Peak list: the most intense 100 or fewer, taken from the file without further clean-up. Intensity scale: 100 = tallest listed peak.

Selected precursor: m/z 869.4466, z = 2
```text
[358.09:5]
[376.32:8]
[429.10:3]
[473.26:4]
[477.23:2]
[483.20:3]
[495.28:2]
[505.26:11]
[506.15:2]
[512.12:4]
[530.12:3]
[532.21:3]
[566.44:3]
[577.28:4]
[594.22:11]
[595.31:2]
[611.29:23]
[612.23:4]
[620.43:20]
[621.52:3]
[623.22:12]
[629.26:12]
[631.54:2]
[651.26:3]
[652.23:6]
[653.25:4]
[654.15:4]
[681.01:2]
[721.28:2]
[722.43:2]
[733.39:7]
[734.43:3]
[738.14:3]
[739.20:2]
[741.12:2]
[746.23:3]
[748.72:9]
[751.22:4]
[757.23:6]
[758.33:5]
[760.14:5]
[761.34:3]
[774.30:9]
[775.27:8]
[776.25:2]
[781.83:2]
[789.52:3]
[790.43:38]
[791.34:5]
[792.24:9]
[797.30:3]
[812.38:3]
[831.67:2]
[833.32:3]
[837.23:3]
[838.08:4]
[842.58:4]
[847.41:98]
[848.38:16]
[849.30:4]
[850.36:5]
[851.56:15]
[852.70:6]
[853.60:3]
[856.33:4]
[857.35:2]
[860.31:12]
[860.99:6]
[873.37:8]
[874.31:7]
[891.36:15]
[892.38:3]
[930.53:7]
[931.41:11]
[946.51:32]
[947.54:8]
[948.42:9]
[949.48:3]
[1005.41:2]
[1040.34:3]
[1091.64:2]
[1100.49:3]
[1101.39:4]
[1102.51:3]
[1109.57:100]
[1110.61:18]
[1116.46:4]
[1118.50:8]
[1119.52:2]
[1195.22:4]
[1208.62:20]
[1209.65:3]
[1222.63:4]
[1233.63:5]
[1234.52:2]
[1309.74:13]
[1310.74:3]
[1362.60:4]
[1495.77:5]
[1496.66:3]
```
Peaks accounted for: 376.32: y1, 505.26: y2, 620.43: y3, 847.41: y5, 477.23: b4, 891.36: b8, 1118.50: b10, 1233.63: b11, 1362.60: b12, 873.37: b8-H2O, 1100.49: b10-H2O, 1101.39: b10-NH3, 860.31: prec-H2O++, 506.15: y2 M+1, 621.52: y3 M+1, 848.38: y5 M+1, 892.38: b8 M+1, 1102.51: b10-NH3 M+1, 1119.52: b10 M+1, 1234.52: b11 M+1
Ranking:
#1 SFLEDTTPARDEK[TMT6plex]: 0.65
#2 something else: 0.35
Observed mass: 1736.879 Da

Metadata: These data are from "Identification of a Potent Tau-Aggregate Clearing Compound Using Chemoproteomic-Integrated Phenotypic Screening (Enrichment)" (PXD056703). Sample origin: Homo sapiens. Chemoproteomic target identification for a tau-aggregate clearing compound: SH-SY5Y cells were treated with photoaffinity/alkyne probe compounds with or without excess competitor compound, and probe-labelled proteins were enriched and quantified by TMT multiplexing. The study aims to find the protein targets (e.g. ER thioredoxin-domain proteins) that mediate tau aggregate clearance. Conditions of this sample: strain: SH-SY5Y; material: cell lysate; extract: streptavidin enrichment of probe-labelled proteins. Proteins were digested with trypsin. Mass spectrometer: Orbitrap Fusion Lumos. Fragmentation method: CID. The fragment scans are low resolution (about ±0.5 m/z).